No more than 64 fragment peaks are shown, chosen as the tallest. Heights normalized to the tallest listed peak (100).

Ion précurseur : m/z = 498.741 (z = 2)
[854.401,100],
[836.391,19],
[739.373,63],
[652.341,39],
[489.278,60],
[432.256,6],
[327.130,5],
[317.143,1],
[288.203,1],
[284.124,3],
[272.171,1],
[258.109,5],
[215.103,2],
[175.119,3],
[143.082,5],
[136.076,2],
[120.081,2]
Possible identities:
  (+43.01)-VDSYGGSLR - 0.80
Measured neutral mass: 995.467 Da
Ion assignments:
ion	m/z
y8	854.401
y7	739.373
y5	489.278
y6	652.341
y8-H2O	836.391
y4	432.256
b1	143.082
b2	258.109
b3-H2O	327.130
y1	175.119
Imm-Y	136.076
y2	288.203
a3	317.143

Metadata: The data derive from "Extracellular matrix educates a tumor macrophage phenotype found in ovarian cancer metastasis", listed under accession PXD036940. The biological source of the sample is Homo sapiens. Decellularized tissue sections; ECM enriched, solubilized in 8 M urea, reduced, alkylated, Lys-C and trypsin digested; label-free nanoUPLC-MS/MS (Orbitrap), Mascot search. Digestion: trypsin. MS instrument: Q Exactive.